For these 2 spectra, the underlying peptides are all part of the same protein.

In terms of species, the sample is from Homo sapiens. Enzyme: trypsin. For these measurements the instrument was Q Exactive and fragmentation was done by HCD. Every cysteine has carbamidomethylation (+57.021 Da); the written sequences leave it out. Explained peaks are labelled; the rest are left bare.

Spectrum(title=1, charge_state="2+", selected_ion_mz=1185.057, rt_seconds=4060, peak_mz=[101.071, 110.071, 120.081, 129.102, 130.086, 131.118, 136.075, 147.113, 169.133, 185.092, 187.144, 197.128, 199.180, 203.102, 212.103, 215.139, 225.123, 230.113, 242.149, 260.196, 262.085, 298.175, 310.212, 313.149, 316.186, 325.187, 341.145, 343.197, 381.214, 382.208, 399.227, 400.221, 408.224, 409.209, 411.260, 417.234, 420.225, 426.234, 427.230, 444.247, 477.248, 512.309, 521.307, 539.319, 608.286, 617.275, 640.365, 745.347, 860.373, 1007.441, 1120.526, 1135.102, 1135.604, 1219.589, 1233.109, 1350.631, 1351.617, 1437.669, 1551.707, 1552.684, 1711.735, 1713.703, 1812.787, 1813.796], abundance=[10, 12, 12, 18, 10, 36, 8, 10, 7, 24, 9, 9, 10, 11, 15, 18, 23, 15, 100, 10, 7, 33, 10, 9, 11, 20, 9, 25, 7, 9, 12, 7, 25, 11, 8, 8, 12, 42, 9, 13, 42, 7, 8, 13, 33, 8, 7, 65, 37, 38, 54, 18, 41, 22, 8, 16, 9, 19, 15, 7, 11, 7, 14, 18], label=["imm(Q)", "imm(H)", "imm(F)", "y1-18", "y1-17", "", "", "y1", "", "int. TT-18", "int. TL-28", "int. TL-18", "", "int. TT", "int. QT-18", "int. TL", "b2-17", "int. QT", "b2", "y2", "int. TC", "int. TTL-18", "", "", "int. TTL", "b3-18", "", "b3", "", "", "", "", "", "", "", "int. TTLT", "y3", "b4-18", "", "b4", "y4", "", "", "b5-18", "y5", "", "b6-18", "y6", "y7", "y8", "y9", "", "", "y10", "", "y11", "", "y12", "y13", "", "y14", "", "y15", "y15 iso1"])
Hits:
1. LQTTLTCNSMVLFDHMGCLK | 99%

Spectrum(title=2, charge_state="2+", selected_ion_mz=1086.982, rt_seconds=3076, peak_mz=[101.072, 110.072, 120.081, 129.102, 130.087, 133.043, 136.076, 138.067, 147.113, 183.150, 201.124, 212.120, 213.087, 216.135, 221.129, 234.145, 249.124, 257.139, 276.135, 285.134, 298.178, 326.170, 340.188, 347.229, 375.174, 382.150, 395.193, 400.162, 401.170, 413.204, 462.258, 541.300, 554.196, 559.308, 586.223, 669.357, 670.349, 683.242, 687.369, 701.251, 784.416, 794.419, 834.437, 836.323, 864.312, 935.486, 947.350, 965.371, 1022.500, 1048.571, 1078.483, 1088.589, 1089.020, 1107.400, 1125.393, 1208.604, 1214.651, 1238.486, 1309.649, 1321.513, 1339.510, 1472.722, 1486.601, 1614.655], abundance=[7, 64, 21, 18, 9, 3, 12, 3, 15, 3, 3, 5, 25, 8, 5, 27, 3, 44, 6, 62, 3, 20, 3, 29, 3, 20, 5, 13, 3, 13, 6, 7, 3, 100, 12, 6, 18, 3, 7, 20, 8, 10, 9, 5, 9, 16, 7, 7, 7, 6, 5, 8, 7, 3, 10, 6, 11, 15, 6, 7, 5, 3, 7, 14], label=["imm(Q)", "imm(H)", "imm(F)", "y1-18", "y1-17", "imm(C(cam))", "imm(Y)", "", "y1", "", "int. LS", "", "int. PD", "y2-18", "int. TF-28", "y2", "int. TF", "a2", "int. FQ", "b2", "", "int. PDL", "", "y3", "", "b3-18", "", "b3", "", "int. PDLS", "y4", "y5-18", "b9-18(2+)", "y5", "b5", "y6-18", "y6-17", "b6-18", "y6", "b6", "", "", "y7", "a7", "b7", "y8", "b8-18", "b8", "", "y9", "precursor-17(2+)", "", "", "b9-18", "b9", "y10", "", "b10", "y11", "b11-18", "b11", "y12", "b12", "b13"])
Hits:
1. HFDGEDYTCITFQPDLSK | 99%

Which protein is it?
DNA topoisomerase 2-beta (TOP2B, Q02880).